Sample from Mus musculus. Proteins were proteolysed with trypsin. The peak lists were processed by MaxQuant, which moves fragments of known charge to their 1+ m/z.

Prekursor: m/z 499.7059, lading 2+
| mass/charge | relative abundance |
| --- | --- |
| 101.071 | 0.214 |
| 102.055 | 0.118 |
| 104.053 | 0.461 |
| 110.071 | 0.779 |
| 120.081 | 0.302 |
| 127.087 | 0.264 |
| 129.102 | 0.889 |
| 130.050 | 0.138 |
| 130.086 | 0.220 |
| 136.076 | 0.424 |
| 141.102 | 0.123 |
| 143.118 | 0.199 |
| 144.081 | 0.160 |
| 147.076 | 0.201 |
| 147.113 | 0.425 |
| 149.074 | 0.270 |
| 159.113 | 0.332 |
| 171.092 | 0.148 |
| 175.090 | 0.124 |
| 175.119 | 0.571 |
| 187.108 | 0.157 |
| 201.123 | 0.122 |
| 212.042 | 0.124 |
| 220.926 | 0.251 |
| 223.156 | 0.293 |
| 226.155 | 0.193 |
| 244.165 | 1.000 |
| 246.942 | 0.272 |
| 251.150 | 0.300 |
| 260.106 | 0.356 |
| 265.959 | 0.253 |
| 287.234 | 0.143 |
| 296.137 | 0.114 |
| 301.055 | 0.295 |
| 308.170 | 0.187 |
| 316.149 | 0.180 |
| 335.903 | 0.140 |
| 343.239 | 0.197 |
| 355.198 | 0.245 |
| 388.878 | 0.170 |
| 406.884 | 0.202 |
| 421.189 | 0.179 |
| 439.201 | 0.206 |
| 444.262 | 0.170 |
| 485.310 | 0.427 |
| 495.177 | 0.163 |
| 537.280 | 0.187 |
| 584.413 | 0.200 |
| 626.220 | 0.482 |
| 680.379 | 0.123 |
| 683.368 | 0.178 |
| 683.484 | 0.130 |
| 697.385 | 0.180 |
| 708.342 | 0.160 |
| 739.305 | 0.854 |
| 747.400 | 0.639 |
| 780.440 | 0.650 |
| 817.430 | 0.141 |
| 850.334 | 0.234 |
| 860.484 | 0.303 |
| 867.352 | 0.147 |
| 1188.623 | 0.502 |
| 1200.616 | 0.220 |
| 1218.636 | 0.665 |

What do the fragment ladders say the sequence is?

The precursor at m/z 499.7059 with charge 2+ has a neutral mass of 997.397 Da.

Reading the y ions from the C-terminus, with water plus a proton (19.018) as the start:
y1 175.119: +156.101 = R
y3 495.177: +320.058 = possibly C(+57.02) + C(+57.02)
y4 626.220: +131.043 = M
y5 739.305: +113.085 = L/I
From the last y ion up to MH+: 259.10 = a gap (could be C(+57.02) + V, or M + Q, in either order)

Result: (259.10 Da)LM(320.058 Da)R, incomplete where a mass is shown. Mass does not tell L from I, so L stands for either.

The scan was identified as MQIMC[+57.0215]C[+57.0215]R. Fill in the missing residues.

259.10: MQ, 259.099 by calculation
320.058: C[+57.0215]C[+57.0215], 320.061 by calculation
Its calculated mass is 997.397 Da, and the precursor gives 997.397.

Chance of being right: 0.99
Peak annotations: {"immonium Q": 101.071, "immonium M": 104.053, "y1": 175.119, "b2": 260.106, "y3": 495.177, "y4": 626.220, "y5": 739.305, "y6-NH3": 850.334}